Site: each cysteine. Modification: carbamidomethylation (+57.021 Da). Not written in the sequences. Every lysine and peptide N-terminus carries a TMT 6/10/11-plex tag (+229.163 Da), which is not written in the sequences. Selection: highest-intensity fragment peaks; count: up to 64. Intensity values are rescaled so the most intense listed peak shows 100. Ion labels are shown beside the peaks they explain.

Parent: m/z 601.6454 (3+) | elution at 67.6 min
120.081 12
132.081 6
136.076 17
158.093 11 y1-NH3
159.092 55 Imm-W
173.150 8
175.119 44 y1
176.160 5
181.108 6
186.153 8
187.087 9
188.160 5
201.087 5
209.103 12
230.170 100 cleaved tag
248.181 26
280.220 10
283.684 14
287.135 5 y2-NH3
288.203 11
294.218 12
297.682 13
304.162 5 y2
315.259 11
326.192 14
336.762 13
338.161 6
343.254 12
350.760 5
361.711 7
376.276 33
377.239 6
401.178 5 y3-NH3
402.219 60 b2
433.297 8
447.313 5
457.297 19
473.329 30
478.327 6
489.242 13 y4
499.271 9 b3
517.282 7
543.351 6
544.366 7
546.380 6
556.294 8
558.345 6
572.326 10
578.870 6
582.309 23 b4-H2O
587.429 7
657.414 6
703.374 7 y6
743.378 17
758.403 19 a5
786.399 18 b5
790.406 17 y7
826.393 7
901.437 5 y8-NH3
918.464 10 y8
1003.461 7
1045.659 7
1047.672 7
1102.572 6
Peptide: GDPTWVQSTIANER
Estimated confidence: 99%
Modified residues: only the fixed ones
Chemical formula: C75[13C]4H124N21[15N]O26
Calculated mass: 1801.9162 Da
Precursor error: -1.0 ppm
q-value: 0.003
Species: Mus musculus
Order not shown by the fragments: G1-D2, T4-W5, T9-I10, A11-N12

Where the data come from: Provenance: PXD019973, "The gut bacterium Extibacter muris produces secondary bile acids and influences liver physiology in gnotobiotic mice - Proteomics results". This sample is of Mus musculus origin. Mice were colonized from birth with the minimal microbiota Oligo-MM with or without Extibacter muris and fed a low-fat or high-fat diet for eight weeks. Liver proteomes were measured by TMT-labelled untargeted proteomics to assess the effect of E. muris colonization. Liver lysed in urea/CHAPS buffer, desalted, TMT-10-plex labelled; nano-UPLC (C18, 150 min gradient) on Q Exactive HF; search against mouse UniProt in ProteomeDiscoverer 2.2. Sample details: material: liver. The digestion used trypsin. Which instrument? Q Exactive HF.